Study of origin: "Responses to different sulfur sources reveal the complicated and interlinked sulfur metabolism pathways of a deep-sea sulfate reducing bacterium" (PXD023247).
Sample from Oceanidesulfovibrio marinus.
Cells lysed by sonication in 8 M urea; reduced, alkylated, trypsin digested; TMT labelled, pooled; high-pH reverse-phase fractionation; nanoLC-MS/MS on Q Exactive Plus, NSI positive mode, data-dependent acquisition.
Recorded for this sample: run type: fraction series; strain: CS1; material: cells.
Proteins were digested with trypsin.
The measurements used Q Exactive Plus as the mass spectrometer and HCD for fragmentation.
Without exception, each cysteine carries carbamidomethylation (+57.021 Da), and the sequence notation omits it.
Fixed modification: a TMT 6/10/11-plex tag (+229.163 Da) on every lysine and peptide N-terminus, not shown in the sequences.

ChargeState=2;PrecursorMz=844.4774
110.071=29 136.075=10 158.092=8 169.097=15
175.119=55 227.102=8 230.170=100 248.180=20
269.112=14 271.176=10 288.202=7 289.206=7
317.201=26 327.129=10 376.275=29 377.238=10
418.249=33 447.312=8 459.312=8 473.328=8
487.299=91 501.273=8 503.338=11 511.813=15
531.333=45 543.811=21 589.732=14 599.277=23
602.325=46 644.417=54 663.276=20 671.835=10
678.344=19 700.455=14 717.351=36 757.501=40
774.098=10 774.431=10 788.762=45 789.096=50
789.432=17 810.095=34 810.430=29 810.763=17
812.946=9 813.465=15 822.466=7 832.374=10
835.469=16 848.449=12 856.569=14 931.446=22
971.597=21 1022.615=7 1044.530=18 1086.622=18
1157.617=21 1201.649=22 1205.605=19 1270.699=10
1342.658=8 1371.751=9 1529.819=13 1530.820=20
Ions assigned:
158.092,y1-NH3
175.119,y1
230.170,cleaved tag
271.176,y2-NH3
288.202,y2
289.206,a1
317.201,b1
418.249,b2
487.299,y4
503.338,a3
531.333,b3
602.325,y5
644.417,b4
717.351,y6
757.501,b5
832.374,y7
835.469,prec-H2O 2+
856.569,b6
931.446,y8
971.597,b7
1044.530,y9
1086.622,b8
1157.617,y10
1201.649,b9
1270.699,y11
1371.751,y12
Proposed sequence: STILIVDDDAQLR
P(correct): 0.99
Other possibilities: n/a
Mods: only the fixed ones | Error: +2.8 ppm | Cleavages seen: 11 of 12 | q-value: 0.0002